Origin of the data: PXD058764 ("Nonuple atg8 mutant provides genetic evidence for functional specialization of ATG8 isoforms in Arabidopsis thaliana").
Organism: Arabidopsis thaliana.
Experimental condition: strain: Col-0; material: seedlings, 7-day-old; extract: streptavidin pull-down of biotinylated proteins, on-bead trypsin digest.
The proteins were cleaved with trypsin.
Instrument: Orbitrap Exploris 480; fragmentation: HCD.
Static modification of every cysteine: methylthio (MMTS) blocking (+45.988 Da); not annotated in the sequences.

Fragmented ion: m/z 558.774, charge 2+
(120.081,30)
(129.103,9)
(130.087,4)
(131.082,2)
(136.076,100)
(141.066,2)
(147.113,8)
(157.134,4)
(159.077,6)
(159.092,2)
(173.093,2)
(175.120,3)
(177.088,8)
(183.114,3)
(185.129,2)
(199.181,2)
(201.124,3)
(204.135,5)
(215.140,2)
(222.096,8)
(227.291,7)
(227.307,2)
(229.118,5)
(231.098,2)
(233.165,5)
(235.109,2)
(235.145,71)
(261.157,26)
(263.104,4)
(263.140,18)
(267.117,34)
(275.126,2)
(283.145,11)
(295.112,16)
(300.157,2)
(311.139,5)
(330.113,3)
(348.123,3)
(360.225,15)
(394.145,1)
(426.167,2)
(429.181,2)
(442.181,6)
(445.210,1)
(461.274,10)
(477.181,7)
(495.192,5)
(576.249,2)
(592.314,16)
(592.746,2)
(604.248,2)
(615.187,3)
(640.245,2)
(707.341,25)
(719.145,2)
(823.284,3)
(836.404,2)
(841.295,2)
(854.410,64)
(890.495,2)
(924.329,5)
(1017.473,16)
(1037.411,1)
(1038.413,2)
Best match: VYFDMTVGGK
Probability correct: 99%
Cleavages seen: 9 of 9 | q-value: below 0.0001 | Organism: Arabidopsis thaliana
Peak annotations: 136.076 is immonium Y; 235.145 is a2; 854.410 is y8; 120.081 is immonium F; 261.157 is y3; 707.341 is y7; 263.140 is b2; 592.314 is y6; 1017.473 is y9; 360.225 is y4; 283.145 is int(YF-CO); 461.274 is y5; 129.103 is y1-H2O; 147.113 is y1; 495.192 is int(FDMT); 311.139 is int(YF); 204.135 is y2; 263.104 is int(FD); 130.087 is y1-NH3; 348.123 is int(DMT); 330.113 is int(DMT-H2O); 183.114 is int(TV-H2O); 201.124 is int(TV); 426.167 is int(YFD); 235.109 is int(FD-CO); 836.404 is y8-H2O; 394.145 is int(FDM)